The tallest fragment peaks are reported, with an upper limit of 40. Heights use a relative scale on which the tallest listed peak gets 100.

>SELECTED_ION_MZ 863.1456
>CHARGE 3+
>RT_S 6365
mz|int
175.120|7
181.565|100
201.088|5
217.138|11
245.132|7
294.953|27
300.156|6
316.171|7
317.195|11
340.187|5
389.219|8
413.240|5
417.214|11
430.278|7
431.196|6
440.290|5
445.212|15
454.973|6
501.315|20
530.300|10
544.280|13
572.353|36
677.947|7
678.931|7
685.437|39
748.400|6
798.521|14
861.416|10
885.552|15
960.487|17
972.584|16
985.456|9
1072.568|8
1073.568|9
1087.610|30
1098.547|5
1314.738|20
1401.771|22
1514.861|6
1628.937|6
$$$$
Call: LMAEVPYGVLLSGGLDSSLIAAIAAR
Match probability: 99%
Other contenders: none in contention
PTMs: none
Chemical formula: C116H195N29O35S
Precursor error: +2.3 ppm
Organism: Saccharomyces cerevisiae
Precursor neutral mass: 2586.415 Da
Stretches of unproven order: L1-M2, P6-G8, G13-L15
Labelled peaks:
175.12,y1
317.20,y3
430.28,y4
501.32,y5
572.35,y6
685.44,y7
798.52,y8
885.55,y9
972.58,y10
1087.61,y11
1314.74,y14
1401.77,y15
1514.86,y16
245.13,b2
316.17,b3
445.21,b4
544.28,b5
861.42,b8
960.49,b9
1073.57,b10
217.14,a2
417.21,a4
201.09,int. AE
300.16,int. AEV
431.20,int. MAEV
530.30,int. PYGVL

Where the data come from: Derived from Saccharomyces cerevisiae. The study measures how much alanine is wrongly incorporated into yeast proteins when cells express one of 57 alanine tRNAs with altered anticodons. Each strain carries a single-copy plasmid with one tRNA variant under doxycycline induction, and the proteome is analysed by LC-MS/MS to detect substitutions of the codon-specified amino acid by alanine. Bead-beating lysis, reduction/alkylation, LysC digestion (or Sulfo-NHS acetylation plus trypsin for Lys variants), C18 stage-tip desalting; C18 nanoLC 95-min gradient, Orbitrap Eclipse data-dependent HCD MS/MS. Recorded for this sample: material: cells; medium: medium lacking leucine and uracil. Digestion protease: trypsin. MS2 spectra: HCD, acquired on Orbitrap Eclipse.